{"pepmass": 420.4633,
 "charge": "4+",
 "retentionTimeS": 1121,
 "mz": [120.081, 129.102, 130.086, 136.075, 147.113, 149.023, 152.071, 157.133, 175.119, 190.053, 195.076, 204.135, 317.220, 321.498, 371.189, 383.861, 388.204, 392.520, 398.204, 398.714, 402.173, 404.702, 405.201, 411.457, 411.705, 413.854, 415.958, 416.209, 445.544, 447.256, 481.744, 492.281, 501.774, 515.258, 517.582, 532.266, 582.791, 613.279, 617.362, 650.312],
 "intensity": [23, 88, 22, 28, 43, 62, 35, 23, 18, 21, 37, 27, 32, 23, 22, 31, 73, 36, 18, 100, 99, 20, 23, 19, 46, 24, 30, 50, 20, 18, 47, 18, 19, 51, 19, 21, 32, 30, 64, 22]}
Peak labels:
147.113  y_1
204.135  y_2
317.220  y_3
481.744  y_8++
321.498  y_8+++
532.266  y_9++
582.791  y_10++
402.173  b_3
515.258  b_4
613.279  b_10++
129.102  y_1-H2O
130.086  y_1-NH3
404.702  y_7-NH3++
415.958  p-H2O++++
416.209  p-NH3++++
Interpretation: (carb)-RSDLTTHQQDHLGK
Est. probability: 99%
Modifications: carbamylation on the N-terminus
Molecular formula: C68H111N25O25
Monoisotopic mass: 1677.8183 Da
Cleavages seen: 8 of 13
From protein: Zinc finger protein 691 (ZNF691, Q5VV52)
Protein positions: 183-196
Protein's organism: Homo sapiens
Neutral mass: 1677.824 Da
Residues the ladder does not order: R1-D3, H7-D10

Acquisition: The material is from Homo sapiens. Proteins were proteolysed with trypsin. Fragmentation = HCD.